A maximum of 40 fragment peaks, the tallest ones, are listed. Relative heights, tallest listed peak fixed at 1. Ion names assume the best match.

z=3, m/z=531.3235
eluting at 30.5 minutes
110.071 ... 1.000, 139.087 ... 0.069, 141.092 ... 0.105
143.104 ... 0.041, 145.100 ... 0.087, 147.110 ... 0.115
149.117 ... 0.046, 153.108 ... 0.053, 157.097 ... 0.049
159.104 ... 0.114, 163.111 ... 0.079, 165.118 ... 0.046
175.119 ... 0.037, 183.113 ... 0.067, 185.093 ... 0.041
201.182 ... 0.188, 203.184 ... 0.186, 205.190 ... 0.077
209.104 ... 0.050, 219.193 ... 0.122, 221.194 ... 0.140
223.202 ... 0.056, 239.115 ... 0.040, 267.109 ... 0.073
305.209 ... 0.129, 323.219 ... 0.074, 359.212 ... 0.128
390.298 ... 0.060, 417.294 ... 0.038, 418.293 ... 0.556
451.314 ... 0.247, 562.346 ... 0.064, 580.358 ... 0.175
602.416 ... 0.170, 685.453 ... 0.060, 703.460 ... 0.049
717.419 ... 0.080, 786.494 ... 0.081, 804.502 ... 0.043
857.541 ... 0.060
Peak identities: 451.314 (y1 +K[iTRAQ8plex]); 580.358 (y2 +E); 717.419 (y3 +H); 359.212 (y3++); 418.293 (b1 +[iTRAQ8plex]-L); 602.416 (b3 +IA); 703.460 (b4 +T); 804.502 (b5 +T); 562.346 (y2-H2O); 685.453 (b4-H2O); 786.494 (b5-H2O); 857.541 (b6-H2O); 390.298 (a1); 267.109 (internal HE); 110.071 (immonium H); 305.209 (cleaved tag)
Best candidate: [iTRAQ8plex]-LIATTAHEK[iTRAQ8plex]
Confidence in the match: 99%
Alternative assignments: none
Chemical formula: C57[13C]14H122N18[15N]2O20
Theoretical neutral mass: 1590.9555 Da
Mass error: -4.3 ppm
Explained intensity: 61%
Cleavages seen: 7 of 8
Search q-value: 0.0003
Residues whose order the peaks leave open: I2-A3

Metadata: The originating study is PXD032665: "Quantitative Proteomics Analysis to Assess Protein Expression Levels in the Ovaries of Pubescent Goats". The sample originates from Capra hircus. Enzymatic digestion was performed using trypsin. MS/MS acquired on Q Exactive HF.